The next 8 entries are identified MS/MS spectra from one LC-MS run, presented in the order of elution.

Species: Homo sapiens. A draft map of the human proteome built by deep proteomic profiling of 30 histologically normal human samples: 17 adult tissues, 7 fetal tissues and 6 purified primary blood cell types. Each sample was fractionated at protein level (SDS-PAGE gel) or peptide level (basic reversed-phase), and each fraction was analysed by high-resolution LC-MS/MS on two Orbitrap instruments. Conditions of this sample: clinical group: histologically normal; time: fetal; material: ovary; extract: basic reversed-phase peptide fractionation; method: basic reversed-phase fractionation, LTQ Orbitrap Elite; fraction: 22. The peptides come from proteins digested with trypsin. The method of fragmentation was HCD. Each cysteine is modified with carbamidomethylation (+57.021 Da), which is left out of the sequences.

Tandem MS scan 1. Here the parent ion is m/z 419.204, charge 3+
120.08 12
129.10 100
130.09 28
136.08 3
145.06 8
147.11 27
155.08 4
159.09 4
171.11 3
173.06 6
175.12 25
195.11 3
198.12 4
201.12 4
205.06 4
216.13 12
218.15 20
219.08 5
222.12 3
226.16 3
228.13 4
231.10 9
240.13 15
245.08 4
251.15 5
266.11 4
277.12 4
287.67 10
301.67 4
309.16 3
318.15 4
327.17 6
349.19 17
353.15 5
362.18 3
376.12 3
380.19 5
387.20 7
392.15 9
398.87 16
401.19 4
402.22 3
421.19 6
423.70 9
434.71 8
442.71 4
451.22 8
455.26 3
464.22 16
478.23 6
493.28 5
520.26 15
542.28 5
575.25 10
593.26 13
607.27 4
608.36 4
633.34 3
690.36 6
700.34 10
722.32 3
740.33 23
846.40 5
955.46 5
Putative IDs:
#1 [+43.0058]-EKSKFEDMAK	almost certain
Explained intensity: 55%
Order taken from the database: none
Fragment assignments:
120.08 12 imm(F)
129.10 100 y(1)-H2O
130.09 28 y(1)-NH3
136.08 3 unknown
145.06 8 a(1)
147.11 27 y(1)
155.08 4 unknown
159.09 4 unknown
171.11 3 unknown
173.06 6 b(1)
175.12 25 unknown
195.11 3 unknown
198.12 4 unknown
201.12 4 y(2)-NH3
205.06 4 unknown
216.13 12 unknown
218.15 20 y(2)
219.08 5 unknown
222.12 3 unknown
226.16 3 unknown
228.13 4 unknown
231.10 9 unknown
240.13 15 unknown
245.08 4 unknown
251.15 5 unknown
266.11 4 unknown
277.12 4 unknown
287.67 10 unknown
301.67 4 unknown
309.16 3 unknown
318.15 4 unknown
327.17 6 unknown
349.19 17 y(3)
353.15 5 unknown
362.18 3 unknown
376.12 3 int. EDM
380.19 5 unknown
387.20 7 unknown
392.15 9 int. FED
398.87 16 unknown
401.19 4 unknown
402.22 3 unknown
421.19 6 unknown
423.70 9 unknown
434.71 8 y(7)^2
442.71 4 unknown
451.22 8 unknown
455.26 3 unknown
464.22 16 y(4)
478.23 6 y(8)^2
493.28 5 unknown
520.26 15 unknown
542.28 5 y(9)^2
575.25 10 y(5)-H2O
593.26 13 y(5)
607.27 4 unknown
608.36 4 unknown
633.34 3 unknown
690.36 6 unknown
700.34 10 unknown
722.32 3 y(6)-H2O
740.33 23 y(6)
846.40 5 unknown
955.46 5 y(8)

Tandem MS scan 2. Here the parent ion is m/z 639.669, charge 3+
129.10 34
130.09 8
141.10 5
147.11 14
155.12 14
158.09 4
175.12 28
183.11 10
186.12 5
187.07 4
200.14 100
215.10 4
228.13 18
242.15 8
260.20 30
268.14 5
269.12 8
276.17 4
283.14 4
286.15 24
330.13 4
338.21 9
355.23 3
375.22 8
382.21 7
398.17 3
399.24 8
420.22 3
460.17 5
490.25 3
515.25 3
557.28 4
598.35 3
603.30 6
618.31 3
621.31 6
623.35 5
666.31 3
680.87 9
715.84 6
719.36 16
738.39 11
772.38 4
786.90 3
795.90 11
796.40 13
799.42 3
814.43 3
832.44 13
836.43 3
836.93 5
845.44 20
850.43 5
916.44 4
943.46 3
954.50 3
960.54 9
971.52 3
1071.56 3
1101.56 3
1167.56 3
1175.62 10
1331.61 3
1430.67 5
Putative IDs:
#1 NIVDDGKSQKLTQDDIK	almost certain
Explained intensity: 62%
Order taken from the database: N1-I2, G6-K7, S8-Q9
Fragment assignments:
129.10 34 y(1)-H2O
130.09 8 y(1)-NH3
141.10 5 unknown
147.11 14 y(1)
155.12 14 unknown
158.09 4 unknown
175.12 28 unknown
183.11 10 unknown
186.12 5 int. GK
187.07 4 unknown
200.14 100 a(2)
215.10 4 int. VD
228.13 18 b(2)
242.15 8 unknown
260.20 30 y(2)
268.14 5 unknown
269.12 8 unknown
276.17 4 unknown
283.14 4 unknown
286.15 24 unknown
330.13 4 int. VDD
338.21 9 unknown
355.23 3 unknown
375.22 8 y(3)
382.21 7 unknown
398.17 3 unknown
399.24 8 unknown
420.22 3 unknown
460.17 5 int. TQDD
490.25 3 y(4)
515.25 3 unknown
557.28 4 unknown
598.35 3 unknown
603.30 6 unknown
618.31 3 y(5)
621.31 6 unknown
623.35 5 unknown
666.31 3 unknown
680.87 9 y(12)^2
715.84 6 unknown
719.36 16 y(6)
738.39 11 y(13)^2
772.38 4 unknown
786.90 3 y(14)-H2O^2
795.90 11 y(14)^2
796.40 13 y(14)^2 13C
799.42 3 unknown
814.43 3 y(7)-H2O
832.44 13 y(7)
836.43 3 y(15)-H2O^2
836.93 5 y(15)-NH3^2
845.44 20 y(15)^2
850.43 5 unknown
916.44 4 unknown
943.46 3 unknown
954.50 3 unknown
960.54 9 y(8)
971.52 3 unknown
1071.56 3 y(9)-NH3
1101.56 3 unknown
1167.56 3 unknown
1175.62 10 y(10)
1331.61 3 unknown
1430.67 5 unknown

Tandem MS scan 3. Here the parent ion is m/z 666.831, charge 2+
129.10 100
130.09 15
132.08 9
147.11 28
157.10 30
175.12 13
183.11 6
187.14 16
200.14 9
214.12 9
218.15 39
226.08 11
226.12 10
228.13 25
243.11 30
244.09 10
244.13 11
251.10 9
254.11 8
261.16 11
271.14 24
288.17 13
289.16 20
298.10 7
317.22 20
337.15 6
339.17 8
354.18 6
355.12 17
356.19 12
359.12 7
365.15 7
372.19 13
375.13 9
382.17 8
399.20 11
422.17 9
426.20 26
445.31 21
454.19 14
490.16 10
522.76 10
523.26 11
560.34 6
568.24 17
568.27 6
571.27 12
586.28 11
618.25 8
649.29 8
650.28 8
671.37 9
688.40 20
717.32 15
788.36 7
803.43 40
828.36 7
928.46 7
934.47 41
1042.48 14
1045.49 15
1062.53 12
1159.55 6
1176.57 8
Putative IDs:
#1 [+43.0058]-LNQMDQDKVAK	almost certain
Explained intensity: 60%
Order taken from the database: none
Fragment assignments:
129.10 100 a(1)
130.09 15 y(1)-NH3
132.08 9 unknown
147.11 28 y(1)
157.10 30 b(1)
175.12 13 unknown
183.11 6 unknown
187.14 16 unknown
200.14 9 y(2)-H2O
214.12 9 unknown
218.15 39 y(2)
226.08 11 unknown
226.12 10 unknown
228.13 25 unknown
243.11 30 int. NQ
244.09 10 int. DQ
244.13 11 int. DK
251.10 9 unknown
254.11 8 b(2)-NH3
261.16 11 unknown
271.14 24 b(2)
288.17 13 unknown
289.16 20 unknown
298.10 7 unknown
317.22 20 y(3)
337.15 6 unknown
339.17 8 unknown
354.18 6 unknown
355.12 17 unknown
356.19 12 unknown
359.12 7 int. DQD
365.15 7 unknown
372.19 13 int. QDK
375.13 9 int. QMD
382.17 8 b(3)-NH3
399.20 11 b(3)
422.17 9 unknown
426.20 26 unknown
445.31 21 y(4)
454.19 14 unknown
490.16 10 int. MDQD
522.76 10 y(9)-H2O^2
523.26 11 y(9)-NH3^2
560.34 6 y(5)
568.24 17 unknown
568.27 6 unknown
571.27 12 unknown
586.28 11 unknown
618.25 8 unknown
649.29 8 unknown
650.28 8 unknown
671.37 9 y(6)-NH3
688.40 20 y(6)
717.32 15 unknown
788.36 7 unknown
803.43 40 y(7)
828.36 7 unknown
928.46 7 unknown
934.47 41 y(8)
1042.48 14 unknown
1045.49 15 y(9)-NH3
1062.53 12 y(9)
1159.55 6 y(10)-NH3
1176.57 8 y(10)

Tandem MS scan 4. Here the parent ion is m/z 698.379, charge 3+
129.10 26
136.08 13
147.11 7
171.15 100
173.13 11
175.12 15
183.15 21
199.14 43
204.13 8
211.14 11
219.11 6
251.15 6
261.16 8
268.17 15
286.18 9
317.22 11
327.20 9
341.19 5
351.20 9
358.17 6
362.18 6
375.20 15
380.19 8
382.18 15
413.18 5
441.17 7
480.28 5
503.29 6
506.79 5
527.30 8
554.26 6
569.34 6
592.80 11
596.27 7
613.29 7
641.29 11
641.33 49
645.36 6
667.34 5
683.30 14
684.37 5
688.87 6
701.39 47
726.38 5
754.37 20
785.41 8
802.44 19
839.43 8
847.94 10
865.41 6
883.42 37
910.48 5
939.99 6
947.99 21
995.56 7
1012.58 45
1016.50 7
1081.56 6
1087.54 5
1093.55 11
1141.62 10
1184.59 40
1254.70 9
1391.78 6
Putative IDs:
#1 VVSISSEHLEPITPTKNNK	almost certain
Explained intensity: 57%
Order taken from the database: S5-E7, P11-I12, P14-T15
Fragment assignments:
129.10 26 y(1)-H2O
136.08 13 unknown
147.11 7 y(1)
171.15 100 a(2)
173.13 11 unknown
175.12 15 unknown
183.15 21 int. PI-CO
199.14 43 b(2)
204.13 8 unknown
211.14 11 int. PI
219.11 6 unknown
251.15 6 int. HL
261.16 8 y(2)
268.17 15 b(3)-H2O
286.18 9 b(3)
317.22 11 unknown
327.20 9 int. PTK
341.19 5 unknown
351.20 9 y(6)^2
358.17 6 y(3)-NH3
362.18 6 int. EHL-H2O
375.20 15 y(3)
380.19 8 int. EHL
382.18 15 unknown
413.18 5 unknown
441.17 7 int. SSEH
480.28 5 unknown
503.29 6 y(4)
506.79 5 y(9)^2
527.30 8 unknown
554.26 6 unknown
569.34 6 unknown
592.80 11 unknown
596.27 7 unknown
613.29 7 unknown
641.29 11 unknown
641.33 49 unknown
645.36 6 unknown
667.34 5 unknown
683.30 14 unknown
684.37 5 unknown
688.87 6 unknown
701.39 47 y(6)
726.38 5 unknown
754.37 20 unknown
785.41 8 y(7)-NH3
802.44 19 y(7)
839.43 8 b(8)
847.94 10 y(15)^2
865.41 6 unknown
883.42 37 unknown
910.48 5 unknown
939.99 6 unknown
947.99 21 y(17)^2
995.56 7 y(9)-NH3
1012.58 45 y(9)
1016.50 7 unknown
1081.56 6 b(10)
1087.54 5 unknown
1093.55 11 unknown
1141.62 10 y(10)
1184.59 40 unknown
1254.70 9 y(11)
1391.78 6 y(12)

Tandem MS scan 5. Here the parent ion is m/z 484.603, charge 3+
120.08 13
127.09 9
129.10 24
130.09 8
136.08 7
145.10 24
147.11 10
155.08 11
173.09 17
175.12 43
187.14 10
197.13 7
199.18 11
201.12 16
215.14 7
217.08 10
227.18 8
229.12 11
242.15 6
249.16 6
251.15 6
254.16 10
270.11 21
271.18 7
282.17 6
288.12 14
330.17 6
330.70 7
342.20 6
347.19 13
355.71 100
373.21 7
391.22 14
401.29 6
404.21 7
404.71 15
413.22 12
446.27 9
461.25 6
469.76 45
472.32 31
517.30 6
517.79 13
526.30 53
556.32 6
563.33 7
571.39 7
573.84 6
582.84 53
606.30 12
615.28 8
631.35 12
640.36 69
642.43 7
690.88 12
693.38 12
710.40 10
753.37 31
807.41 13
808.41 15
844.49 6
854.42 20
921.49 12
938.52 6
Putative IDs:
#1 ATDLILDHIRER	almost certain
Explained intensity: 68%
Order taken from the database: H8-E11
Fragment assignments:
120.08 13 unknown
127.09 9 unknown
129.10 24 unknown
130.09 8 unknown
136.08 7 unknown
145.10 24 a(2)
147.11 10 unknown
155.08 11 b(2)-H2O
173.09 17 b(2)
175.12 43 y(1)
187.14 10 unknown
197.13 7 unknown
199.18 11 int. LI-CO
201.12 16 int. DL-CO
215.14 7 unknown
217.08 10 int. TD
227.18 8 int. LI
229.12 11 int. DL
242.15 6 unknown
249.16 6 unknown
251.15 6 int. HI
254.16 10 unknown
270.11 21 b(3)-H2O
271.18 7 unknown
282.17 6 unknown
288.12 14 b(3)
330.17 6 int. TDL
330.70 7 unknown
342.20 6 int. DLI
347.19 13 y(5)-NH3^2
355.71 100 y(5)^2
373.21 7 unknown
391.22 14 unknown
401.29 6 unknown
404.21 7 y(6)-H2O^2
404.71 15 y(6)-NH3^2
413.22 12 y(6)^2
446.27 9 unknown
461.25 6 y(7)-NH3^2
469.76 45 y(7)^2
472.32 31 unknown
517.30 6 y(8)-H2O^2
517.79 13 y(8)-NH3^2
526.30 53 y(8)^2
556.32 6 y(4)-NH3
563.33 7 unknown
571.39 7 unknown
573.84 6 y(9)-H2O^2
582.84 53 y(9)^2
606.30 12 unknown
615.28 8 unknown
631.35 12 y(10)-H2O^2
640.36 69 y(10)^2
642.43 7 unknown
690.88 12 y(11)^2
693.38 12 y(5)-NH3
710.40 10 y(5)
753.37 31 unknown
807.41 13 unknown
808.41 15 y(6)-NH3
844.49 6 unknown
854.42 20 unknown
921.49 12 y(7)-NH3
938.52 6 y(7)

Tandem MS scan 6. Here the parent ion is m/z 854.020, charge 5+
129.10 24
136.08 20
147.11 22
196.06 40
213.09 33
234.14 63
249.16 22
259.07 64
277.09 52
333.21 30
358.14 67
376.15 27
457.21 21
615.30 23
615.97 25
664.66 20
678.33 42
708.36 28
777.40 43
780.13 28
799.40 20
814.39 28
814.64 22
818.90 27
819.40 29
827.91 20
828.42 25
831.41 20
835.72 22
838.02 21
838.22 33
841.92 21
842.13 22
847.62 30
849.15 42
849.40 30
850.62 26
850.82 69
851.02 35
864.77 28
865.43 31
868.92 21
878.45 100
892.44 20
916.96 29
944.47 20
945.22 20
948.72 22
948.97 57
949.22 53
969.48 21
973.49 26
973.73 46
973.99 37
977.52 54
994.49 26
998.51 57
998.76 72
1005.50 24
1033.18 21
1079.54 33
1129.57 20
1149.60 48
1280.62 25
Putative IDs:
#1 EM[+15.9949]VVQVEREKTEAEPTHVNEEKLEHETAVTVSEEVSK	highly likely
Explained intensity: 46%
Order taken from the database: E1-M2, V4-E14, P15-V18, N19-E24, H25-E26, T27-A28, S32-E34
Fragment assignments:
129.10 24 y(1)-H2O
136.08 20 unknown
147.11 22 y(1)
196.06 40 unknown
213.09 33 b(2)-CH4SO
234.14 63 y(2)
249.16 22 unknown
259.07 64 b(2)-H2O
277.09 52 b(2)
333.21 30 y(3)
358.14 67 b(3)-H2O
376.15 27 b(3)
457.21 21 b(4)-H2O
615.30 23 unknown
615.97 25 unknown
664.66 20 unknown
678.33 42 y(6)
708.36 28 y(13)^2
777.40 43 y(7)
780.13 28 unknown
799.40 20 unknown
814.39 28 unknown
814.64 22 unknown
818.90 27 unknown
819.40 29 unknown
827.91 20 unknown
828.42 25 unknown
831.41 20 unknown
835.72 22 unknown
838.02 21 unknown
838.22 33 unknown
841.92 21 unknown
842.13 22 unknown
847.62 30 unknown
849.15 42 unknown
849.40 30 unknown
850.62 26 prec-NH3^5
850.82 69 prec-NH3^5 13C
851.02 35 prec-NH3^5 13C2
864.77 28 y(23)^3
865.43 31 unknown
868.92 21 unknown
878.45 100 y(8)
892.44 20 unknown
916.96 29 unknown
944.47 20 unknown
945.22 20 unknown
948.72 22 unknown
948.97 57 y(17)-H2O^2
949.22 53 unknown
969.48 21 b(8)-H2O
973.49 26 unknown
973.73 46 unknown
973.99 37 unknown
977.52 54 y(9)
994.49 26 unknown
998.51 57 unknown
998.76 72 unknown
1005.50 24 unknown
1033.18 21 unknown
1079.54 33 y(19)^2
1129.57 20 unknown
1149.60 48 y(11)
1280.62 25 unknown

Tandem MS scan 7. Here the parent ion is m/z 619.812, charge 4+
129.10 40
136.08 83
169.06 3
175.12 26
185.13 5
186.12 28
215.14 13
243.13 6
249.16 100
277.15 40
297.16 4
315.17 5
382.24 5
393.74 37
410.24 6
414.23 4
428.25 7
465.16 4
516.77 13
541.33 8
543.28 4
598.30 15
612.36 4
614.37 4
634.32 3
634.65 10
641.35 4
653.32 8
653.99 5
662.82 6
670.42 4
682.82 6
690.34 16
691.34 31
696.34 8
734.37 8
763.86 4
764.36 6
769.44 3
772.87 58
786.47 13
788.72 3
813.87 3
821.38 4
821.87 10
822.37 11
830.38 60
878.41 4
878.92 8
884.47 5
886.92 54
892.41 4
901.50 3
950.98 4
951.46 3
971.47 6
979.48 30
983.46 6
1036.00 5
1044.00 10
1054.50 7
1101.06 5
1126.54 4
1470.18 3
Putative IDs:
#1 IYLEGKIDYGEYMDKNNVRR	almost certain
Explained intensity: 81%
Order taken from the database: I1-Y2, K15-R19
Fragment assignments:
129.10 40 unknown
136.08 83 imm(Y)
169.06 3 unknown
175.12 26 y(1)
185.13 5 unknown
186.12 28 int. GK
215.14 13 int. LE-CO
243.13 6 int. LE
249.16 100 a(2)
277.15 40 b(2)
297.16 4 int. EGK-H2O
315.17 5 int. EGK
382.24 5 unknown
393.74 37 y(6)^2
410.24 6 unknown
414.23 4 int. GKID
428.25 7 int. LEGK
465.16 4 int. DYGE
516.77 13 y(8)^2
541.33 8 unknown
543.28 4 unknown
598.30 15 y(9)^2
612.36 4 unknown
614.37 4 unknown
634.32 3 y(15)^3
634.65 10 unknown
641.35 4 y(5)-NH3
653.32 8 y(16)^3
653.99 5 unknown
662.82 6 y(10)^2
670.42 4 unknown
682.82 6 y(11)-NH3^2
690.34 16 unknown
691.34 31 y(11)^2
696.34 8 y(17)^3
734.37 8 unknown
763.86 4 y(12)-H2O^2
764.36 6 y(12)-H2O^2 13C
769.44 3 y(6)-NH3
772.87 58 y(12)^2
786.47 13 y(6)
788.72 3 unknown
813.87 3 unknown
821.38 4 y(13)-H2O^2
821.87 10 y(13)-NH3^2
822.37 11 y(13)-NH3^2 13C
830.38 60 y(13)^2
878.41 4 y(14)-NH3^2
878.92 8 y(14)-NH3^2 13C
884.47 5 y(7)-NH3
886.92 54 y(14)^2
892.41 4 unknown
901.50 3 y(7)
950.98 4 unknown
951.46 3 unknown
971.47 6 unknown
979.48 30 y(16)^2
983.46 6 unknown
1036.00 5 unknown
1044.00 10 y(17)^2
1054.50 7 unknown
1101.06 5 unknown
1126.54 4 unknown
1470.18 3 unknown

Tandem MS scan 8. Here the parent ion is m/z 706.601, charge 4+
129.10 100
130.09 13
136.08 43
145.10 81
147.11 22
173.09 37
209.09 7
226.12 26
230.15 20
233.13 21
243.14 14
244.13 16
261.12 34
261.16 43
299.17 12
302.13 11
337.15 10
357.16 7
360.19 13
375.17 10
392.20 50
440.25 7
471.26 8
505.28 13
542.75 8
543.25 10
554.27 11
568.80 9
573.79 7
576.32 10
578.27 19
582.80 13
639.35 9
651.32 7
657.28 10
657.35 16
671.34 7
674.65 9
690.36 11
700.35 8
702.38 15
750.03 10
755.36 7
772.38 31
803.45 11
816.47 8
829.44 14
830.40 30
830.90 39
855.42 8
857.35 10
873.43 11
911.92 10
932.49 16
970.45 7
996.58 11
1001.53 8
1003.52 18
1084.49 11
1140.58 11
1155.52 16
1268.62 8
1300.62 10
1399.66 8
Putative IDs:
#1 TAENKLDTKYPYVCHAELNAIMNK	almost certain
Explained intensity: 78%
Order taken from the database: T1-A2, N4-L6, P11-Y12
Fragment assignments:
129.10 100 y(1)-H2O
130.09 13 y(1)-NH3
136.08 43 imm(Y)
145.10 81 a(2)
147.11 22 y(1)
173.09 37 b(2)
209.09 7 unknown
226.12 26 unknown
230.15 20 int. TK
233.13 21 int. YP-CO
243.14 14 y(2)-H2O
244.13 16 y(2)-NH3
261.12 34 int. YP
261.16 43 y(2)
299.17 12 int. LNA
302.13 11 b(3)
337.15 10 unknown
357.16 7 unknown
360.19 13 int. PYV
375.17 10 y(3)-NH3
392.20 50 y(3)
440.25 7 unknown
471.26 8 int. NKLD
505.28 13 y(4)
542.75 8 unknown
543.25 10 unknown
554.27 11 unknown
568.80 9 unknown
573.79 7 b(10)-H2O^2
576.32 10 y(5)
578.27 19 unknown
582.80 13 b(10)^2
639.35 9 b(6)-H2O
651.32 7 unknown
657.28 10 int. PYVCH
657.35 16 b(6)
671.34 7 unknown
674.65 9 unknown
690.36 11 y(6)
700.35 8 y(12)^2
702.38 15 unknown
750.03 10 b(19)^3
755.36 7 b(7)-NH3
772.38 31 b(7)
803.45 11 y(7)
816.47 8 unknown
829.44 14 unknown
830.40 30 y(14)^2
830.90 39 y(14)^2 13C
855.42 8 b(8)-H2O
857.35 10 unknown
873.43 11 b(8)
911.92 10 y(15)^2
932.49 16 y(8)
970.45 7 unknown
996.58 11 unknown
1001.53 8 b(9)
1003.52 18 y(9)
1084.49 11 unknown
1140.58 11 y(10)
1155.52 16 unknown
1268.62 8 unknown
1300.62 10 y(11)
1399.66 8 unknown